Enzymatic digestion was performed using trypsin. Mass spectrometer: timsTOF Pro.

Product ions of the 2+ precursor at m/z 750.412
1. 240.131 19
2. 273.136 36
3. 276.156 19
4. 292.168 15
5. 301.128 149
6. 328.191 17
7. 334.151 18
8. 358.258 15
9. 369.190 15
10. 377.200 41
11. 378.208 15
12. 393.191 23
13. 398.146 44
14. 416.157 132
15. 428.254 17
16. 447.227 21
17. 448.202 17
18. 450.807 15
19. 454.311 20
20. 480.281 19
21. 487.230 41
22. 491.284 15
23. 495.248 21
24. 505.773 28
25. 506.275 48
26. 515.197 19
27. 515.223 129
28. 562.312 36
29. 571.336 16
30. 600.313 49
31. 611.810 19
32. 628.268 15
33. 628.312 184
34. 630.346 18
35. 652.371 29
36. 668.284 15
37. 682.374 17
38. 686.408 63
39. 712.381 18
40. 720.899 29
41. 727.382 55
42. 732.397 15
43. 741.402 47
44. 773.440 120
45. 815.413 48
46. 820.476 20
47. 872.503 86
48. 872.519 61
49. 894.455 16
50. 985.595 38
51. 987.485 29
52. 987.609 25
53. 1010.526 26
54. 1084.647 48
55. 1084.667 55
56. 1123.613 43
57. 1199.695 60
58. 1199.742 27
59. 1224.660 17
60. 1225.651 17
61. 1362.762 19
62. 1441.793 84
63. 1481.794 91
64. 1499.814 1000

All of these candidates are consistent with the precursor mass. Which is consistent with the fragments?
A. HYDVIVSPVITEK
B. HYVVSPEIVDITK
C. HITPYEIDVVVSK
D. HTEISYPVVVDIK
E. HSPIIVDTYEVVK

The answer is A. Matching the b and y ions to the spectrum gives 19 for A, 3 for B, 1 for C, 1 for D and 1 for E.

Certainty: 99%
Ion assignments:
273.136 a2
276.156 y2
301.128 b2
377.200 y3
398.146 b3-18
416.157 b3
447.227 b8-18^2
487.230 a4
505.773 b9^2
515.223 b4
562.312 b10^2
571.336 y5-18
600.313 a5
628.312 b5
686.408 y6
727.382 b6
741.402 precursor-18^2
773.440 y7
872.503 y8
985.595 y9
1010.526 b9
1084.667 y10
1123.613 b10
1199.695 y11
1224.660 b11
1362.762 y12
1499.814 precursor